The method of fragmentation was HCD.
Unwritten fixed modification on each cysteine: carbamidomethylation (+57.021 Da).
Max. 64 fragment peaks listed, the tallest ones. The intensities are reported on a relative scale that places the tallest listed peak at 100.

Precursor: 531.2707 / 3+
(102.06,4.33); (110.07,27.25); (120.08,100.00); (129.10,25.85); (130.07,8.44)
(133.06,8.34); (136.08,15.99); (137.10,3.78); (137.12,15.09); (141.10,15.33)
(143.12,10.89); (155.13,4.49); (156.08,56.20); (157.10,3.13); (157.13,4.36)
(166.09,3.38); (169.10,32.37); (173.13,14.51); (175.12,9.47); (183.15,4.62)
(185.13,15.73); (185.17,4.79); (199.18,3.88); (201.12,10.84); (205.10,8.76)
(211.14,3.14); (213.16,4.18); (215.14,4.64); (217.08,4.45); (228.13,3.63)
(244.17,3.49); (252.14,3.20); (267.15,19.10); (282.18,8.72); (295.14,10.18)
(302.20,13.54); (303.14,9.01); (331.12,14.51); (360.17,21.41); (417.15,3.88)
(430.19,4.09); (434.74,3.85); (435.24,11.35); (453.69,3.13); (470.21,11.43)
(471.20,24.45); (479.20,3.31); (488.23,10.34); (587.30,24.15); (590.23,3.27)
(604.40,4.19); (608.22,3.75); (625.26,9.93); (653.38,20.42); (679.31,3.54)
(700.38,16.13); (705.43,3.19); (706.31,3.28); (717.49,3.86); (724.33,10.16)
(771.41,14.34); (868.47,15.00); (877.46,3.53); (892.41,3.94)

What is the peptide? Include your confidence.
1. FFTDNVPALVQGFH (secure)

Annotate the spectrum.
H immonium 110.07
F immonium 120.08
int PA-CO 141.10
y1 156.08
int AL-CO 157.13
int PA 169.10
int AL 185.13
int LV-CO 185.17
int GF 205.10
int LV 213.16
int TD 217.08
int VQ 228.13
a2 267.15
int PAL 282.18
b2 295.14
y2 303.14
int TDN 331.12
y3 360.17
int TDNV 430.19
y8^2 434.74
y4-H2O 470.21
y4-NH3 471.20
y4 488.23
y5 587.30
b5-NH3 608.22
b5 625.26
y6 700.38
b6-H2O 706.31
b6 724.33
y7 771.41
y8 868.47
b8 892.41

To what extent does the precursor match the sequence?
+4.5 ppm, based on a calculated m/z of 531.2683.

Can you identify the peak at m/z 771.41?
mz=771.41; ion=y7; description=the last 7 residues (ALVQGFH), charge 1+

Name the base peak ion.
The peak at m/z 120.08 belongs to F immonium, i.e. the immonium ion of phenylalanine.